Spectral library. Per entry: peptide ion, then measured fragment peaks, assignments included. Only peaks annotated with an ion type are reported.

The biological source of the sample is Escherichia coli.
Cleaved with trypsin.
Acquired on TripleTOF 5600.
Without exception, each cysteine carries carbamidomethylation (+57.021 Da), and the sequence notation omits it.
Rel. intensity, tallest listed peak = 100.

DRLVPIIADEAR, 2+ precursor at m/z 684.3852
```
1122.621  17 [b10]
1096.643  44 [y10]
993.577  50 [b9]
884.493  100 [y8]
694.414  67 [b6]
674.346  27 [y6]
666.433  95 [a6]
626.873  67 [y11++]
561.256  27 [y5]
484.280  58 [b4]
385.225  33 [b3]
375.203  92 [y3]
368.196  75 [b3-NH3]
272.140  100 [b2]
175.116  67 [y1]
86.096  85 [immonium L/I]
84.044  42 [immonium E-H2O]
```
Certainty: 0.99

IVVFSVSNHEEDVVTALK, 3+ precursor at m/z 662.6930
```
1341.673  11 [y12]
937.006  23 [y17++]
887.461  100 [y16++]
878.955  9 [y16-NH3++]
837.931  42 [y15++]
829.425  9 [y15-NH3++]
764.396  37 [y14++]
745.446  7 [y7]
671.341  9 [y12++]
511.184  7 [int HEED]
331.231  7 [y3]
312.227  11 [b3]
260.195  7 [y2]
247.144  9 [int VF]
219.150  14 [int VF-CO]
213.157  60 [b2]
185.163  55 [a2]
147.115  10 [y1]
```
Certainty: 0.99